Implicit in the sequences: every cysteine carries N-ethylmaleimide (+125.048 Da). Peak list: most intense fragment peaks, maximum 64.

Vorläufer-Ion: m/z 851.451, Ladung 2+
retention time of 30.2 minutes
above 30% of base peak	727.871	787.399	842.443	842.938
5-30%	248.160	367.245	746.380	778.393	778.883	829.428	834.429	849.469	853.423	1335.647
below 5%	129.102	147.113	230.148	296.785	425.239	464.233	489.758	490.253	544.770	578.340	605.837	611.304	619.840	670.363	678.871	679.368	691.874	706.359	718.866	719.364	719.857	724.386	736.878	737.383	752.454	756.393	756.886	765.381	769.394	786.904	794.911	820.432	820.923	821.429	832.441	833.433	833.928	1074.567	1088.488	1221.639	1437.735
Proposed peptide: IPRPNRDELFTDTK (0.99)
Modifications: none
Formula: C74H120N22O24
Intensity explained: 68%
From protein: Carnitine O-palmitoyltransferase 2, mitochondrial (Cpt2, P18886)
Taxon: Rattus norvegicus
Observed mass: 1700.887 Da
Annotation: 129.102 y1-H2O | 147.113 y1 | 230.148 y2-H2O | 248.160 y2 | 367.245 b3 | 425.239 b7(2+) | 464.233 y4 | 489.758 b8(2+) | 578.340 b5 | 611.304 y5 | 619.840 b10(2+) | 670.363 b11(2+) | 718.866 b12-H2O(2+) | 719.364 b12-NH3(2+) | 724.386 y6 | 727.871 b12(2+) | 737.383 y12-H2O(2+) | 746.380 y12(2+) | 769.394 b13-H2O(2+) | 778.393 b13(2+) | 794.911 y13(2+) | 832.441 b7-NH3 | 842.443 p-H2O(2+) | 842.938 p-NH3(2+) | 849.469 b7 | 853.423 y7 | 1074.567 b9-NH3 | 1221.639 b10-NH3 | 1335.647 y11

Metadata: Organism of origin: Rattus norvegicus. Experimental condition: material: cardiac mitochondria; treatment: ex vivo ischemia-reperfusion; medium: hyperglycemic Krebs-Henseleit buffer. The protein sample was treated with trypsin for digestion. Which instrument? Q Exactive HF.